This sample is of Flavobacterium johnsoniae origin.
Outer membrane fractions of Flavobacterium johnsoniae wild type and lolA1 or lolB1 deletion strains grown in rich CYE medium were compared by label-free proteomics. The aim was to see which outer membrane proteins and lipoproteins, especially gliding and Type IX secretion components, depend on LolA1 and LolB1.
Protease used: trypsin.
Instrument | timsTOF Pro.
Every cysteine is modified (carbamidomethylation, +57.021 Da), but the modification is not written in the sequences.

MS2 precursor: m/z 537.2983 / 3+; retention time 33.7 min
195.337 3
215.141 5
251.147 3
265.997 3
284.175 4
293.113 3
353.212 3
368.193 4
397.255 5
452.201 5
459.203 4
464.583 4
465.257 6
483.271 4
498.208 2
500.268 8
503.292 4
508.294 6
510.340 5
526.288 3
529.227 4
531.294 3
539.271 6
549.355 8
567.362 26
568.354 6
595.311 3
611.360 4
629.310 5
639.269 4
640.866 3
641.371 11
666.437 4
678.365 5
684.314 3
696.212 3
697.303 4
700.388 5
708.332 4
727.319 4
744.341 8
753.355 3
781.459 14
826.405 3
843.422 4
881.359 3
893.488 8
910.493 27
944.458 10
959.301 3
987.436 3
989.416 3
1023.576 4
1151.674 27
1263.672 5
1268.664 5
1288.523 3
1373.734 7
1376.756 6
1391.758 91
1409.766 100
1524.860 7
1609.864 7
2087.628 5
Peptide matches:
#1 SIEEKIEDVGLLHK 0.99
Modifications: none; Formula: C71H120N18O24; Cleavages seen: 11 of 13; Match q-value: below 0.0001; Neutral mass: 1608.873 Da
Peak assignments: 284.175 y2 | 397.255 y3 | 510.340 y4 | 567.362 y5 | 666.437 y6 | 781.459 y7 | 910.493 y8 | 1023.576 y9 | 1151.674 y10 | 640.866 y11 2+ | 1409.766 y12 | 459.203 b4 | 700.388 b6 | 944.458 b8 | 893.488 y8-NH3 | 503.292 y9-H2O 2+ | 1391.758 y12-H2O | 531.294 parent-H2O 3+ | 500.268 IEEK internal